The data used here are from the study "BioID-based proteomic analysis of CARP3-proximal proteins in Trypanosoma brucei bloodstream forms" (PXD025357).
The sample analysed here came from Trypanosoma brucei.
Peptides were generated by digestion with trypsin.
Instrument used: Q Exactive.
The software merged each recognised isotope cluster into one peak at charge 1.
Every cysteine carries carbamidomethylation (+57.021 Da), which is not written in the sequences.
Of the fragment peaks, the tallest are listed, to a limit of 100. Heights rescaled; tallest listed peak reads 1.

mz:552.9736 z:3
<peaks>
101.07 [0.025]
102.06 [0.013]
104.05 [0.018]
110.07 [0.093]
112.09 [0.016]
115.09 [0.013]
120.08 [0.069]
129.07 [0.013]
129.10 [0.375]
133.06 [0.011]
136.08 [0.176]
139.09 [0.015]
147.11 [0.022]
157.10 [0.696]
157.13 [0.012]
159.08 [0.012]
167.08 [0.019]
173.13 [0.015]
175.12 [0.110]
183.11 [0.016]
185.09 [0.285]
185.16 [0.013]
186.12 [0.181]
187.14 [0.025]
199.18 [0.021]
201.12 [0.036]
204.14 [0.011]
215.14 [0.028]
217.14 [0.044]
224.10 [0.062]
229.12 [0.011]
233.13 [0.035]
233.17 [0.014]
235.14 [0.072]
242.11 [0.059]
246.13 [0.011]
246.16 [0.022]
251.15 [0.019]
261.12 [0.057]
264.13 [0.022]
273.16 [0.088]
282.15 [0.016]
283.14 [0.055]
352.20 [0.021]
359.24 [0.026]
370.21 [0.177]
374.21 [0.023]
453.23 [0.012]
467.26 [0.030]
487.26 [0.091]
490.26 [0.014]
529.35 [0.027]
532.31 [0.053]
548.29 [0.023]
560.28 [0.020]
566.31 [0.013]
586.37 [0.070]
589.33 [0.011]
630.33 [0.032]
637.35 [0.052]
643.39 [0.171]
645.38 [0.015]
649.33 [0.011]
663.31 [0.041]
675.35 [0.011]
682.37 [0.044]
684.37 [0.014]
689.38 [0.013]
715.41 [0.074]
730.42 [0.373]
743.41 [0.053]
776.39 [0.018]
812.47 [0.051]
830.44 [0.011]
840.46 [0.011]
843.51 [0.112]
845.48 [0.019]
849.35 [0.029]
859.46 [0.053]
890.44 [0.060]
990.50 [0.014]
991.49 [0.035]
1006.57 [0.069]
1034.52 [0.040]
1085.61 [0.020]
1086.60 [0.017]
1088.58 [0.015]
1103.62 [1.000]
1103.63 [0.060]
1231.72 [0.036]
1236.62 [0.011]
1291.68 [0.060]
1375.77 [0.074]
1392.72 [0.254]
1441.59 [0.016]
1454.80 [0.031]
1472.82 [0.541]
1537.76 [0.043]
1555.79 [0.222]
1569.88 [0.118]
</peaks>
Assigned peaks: y(1) at 175.12, y(2) at 246.16, y(3) at 359.24, y(5) at 529.35, y(6) at 586.37, y(7) at 643.39, y(8) at 730.42, y(9) at 843.51, y(10) at 1006.57, y(11) at 1103.62, y(12) at 1231.72, y(14) at 1375.77, y(15) at 1472.82, y(16) at 1569.88, b(2) at 185.09, b(3) at 282.15, y(11)-H2O at 1085.61, y(11)-NH3 at 1086.60, y(15)-H2O at 1454.80, b(2)-H2O at 167.08, b(3)-H2O at 264.13, a(2) at 157.10, LS-CO internal at 173.13, LS-H2O internal at 183.11, GK internal at 186.12, LS internal at 201.12, PSG-H2O internal at 224.10, PY-CO internal at 233.13, PSG internal at 242.11, PY internal at 261.12, SGK internal at 273.16, PSGK internal at 370.21, PYL internal at 374.21, PPSGK internal at 467.26, PSGKPY internal at 630.33, imm. R-NH3 at 112.09, imm. Y at 136.08
Suggested sequence: SPPSGKPYLSGGGLIAR
Confidence in the match: 99%
Lower-ranked matches: nothing close
Elemental formula: C74H121N21O22
Theoretical neutral mass: 1655.8995 Da
Mass error: -0.3 ppm
Matched intensity: 65%
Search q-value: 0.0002
Measured neutral mass: 1655.899 Da